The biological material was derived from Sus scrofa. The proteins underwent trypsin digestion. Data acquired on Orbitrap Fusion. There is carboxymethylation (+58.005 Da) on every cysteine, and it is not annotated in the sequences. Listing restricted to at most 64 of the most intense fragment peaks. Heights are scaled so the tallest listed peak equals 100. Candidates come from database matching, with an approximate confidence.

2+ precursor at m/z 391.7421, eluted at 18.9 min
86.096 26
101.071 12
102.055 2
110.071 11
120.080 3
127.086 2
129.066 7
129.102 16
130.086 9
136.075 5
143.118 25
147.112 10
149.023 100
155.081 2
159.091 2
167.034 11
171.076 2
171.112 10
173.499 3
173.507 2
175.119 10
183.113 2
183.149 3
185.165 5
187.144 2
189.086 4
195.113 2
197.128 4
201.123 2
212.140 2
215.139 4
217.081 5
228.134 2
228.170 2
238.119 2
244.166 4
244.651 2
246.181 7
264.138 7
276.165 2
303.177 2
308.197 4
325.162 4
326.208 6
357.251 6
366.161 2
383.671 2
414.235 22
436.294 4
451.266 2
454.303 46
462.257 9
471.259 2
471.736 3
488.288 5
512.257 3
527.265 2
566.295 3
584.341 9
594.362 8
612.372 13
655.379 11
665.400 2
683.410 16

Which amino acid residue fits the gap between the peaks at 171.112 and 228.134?
Peak-to-peak difference 57.022; matches glycine (G), residue mass 57.021.

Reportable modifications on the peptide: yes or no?
No modification to report.

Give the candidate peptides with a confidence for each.
  VAGTPPIK 99%

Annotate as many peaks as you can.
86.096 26 immonium L/I
101.071 12 n/a
102.055 2 n/a
110.071 11 n/a
120.080 3 n/a
127.086 2 n/a
129.066 7 n/a
129.102 16 y(1)-H2O
130.086 9 y(1)-NH3
136.075 5 n/a
143.118 25 a(2)
147.112 10 y(1)
149.023 100 n/a
155.081 2 n/a
159.091 2 n/a
167.034 11 n/a
171.076 2 n/a
171.112 10 b(2)
173.499 3 n/a
173.507 2 n/a
175.119 10 n/a
183.113 2 n/a
183.149 3 n/a
185.165 5 n/a
187.144 2 n/a
189.086 4 n/a
195.113 2 n/a
197.128 4 n/a
201.123 2 n/a
212.140 2 n/a
215.139 4 n/a
217.081 5 n/a
228.134 2 b(3)
228.170 2 n/a
238.119 2 n/a
244.166 4 n/a
244.651 2 n/a
246.181 7 n/a
264.138 7 n/a
276.165 2 n/a
303.177 2 n/a
308.197 4 internal-PPI
325.162 4 n/a
326.208 6 n/a
357.251 6 y(3)
366.161 2 n/a
383.671 2 n/a
414.235 22 n/a
436.294 4 y(4)-H2O
451.266 2 n/a
454.303 46 y(4)
462.257 9 n/a
471.259 2 n/a
471.736 3 n/a
488.288 5 n/a
512.257 3 n/a
527.265 2 n/a
566.295 3 n/a
584.341 9 n/a
594.362 8 y(6)-H2O
612.372 13 y(6)
655.379 11 n/a
665.400 2 y(7)-H2O
683.410 16 y(7)

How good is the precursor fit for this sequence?
theoretical_mz=391.7422; error=-0.2 ppm.

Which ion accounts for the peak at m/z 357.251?
What appears at m/z 357.251 is y(3), namely the last 3 residues (PIK), charge 1+.

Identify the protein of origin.
Ig-like domain-containing protein (A0A5G2QM05), residues 282 to 289; the same sequence is also encoded elsewhere (other genes: 3).